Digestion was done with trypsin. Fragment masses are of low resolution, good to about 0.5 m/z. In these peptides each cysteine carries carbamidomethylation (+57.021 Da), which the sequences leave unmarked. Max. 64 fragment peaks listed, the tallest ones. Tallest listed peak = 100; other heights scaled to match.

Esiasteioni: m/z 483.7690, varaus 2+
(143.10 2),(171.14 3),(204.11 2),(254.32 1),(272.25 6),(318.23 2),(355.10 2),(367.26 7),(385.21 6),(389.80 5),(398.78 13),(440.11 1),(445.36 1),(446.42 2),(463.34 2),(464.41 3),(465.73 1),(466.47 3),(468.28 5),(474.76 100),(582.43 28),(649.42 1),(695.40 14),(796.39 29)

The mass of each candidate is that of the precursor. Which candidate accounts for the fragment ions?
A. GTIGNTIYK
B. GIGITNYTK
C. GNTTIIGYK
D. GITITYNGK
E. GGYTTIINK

GITITYNGK, choice D. The b and y ions that match come to 2 for A, 3 for B, 1 for C, 10 for D and 0 for E.

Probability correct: 99%
Peak annotations: a2 (143.10), b2 (171.14), y2 (204.11), b3 (272.25), y3 (318.23), b4-H2O (367.26), b4 (385.21), y7-H2O++ (389.80), y7++ (398.78), b5-H2O (468.28), precursor-H2O++ (474.76), y5 (582.43), b6 (649.42), y6 (695.40), y7 (796.39)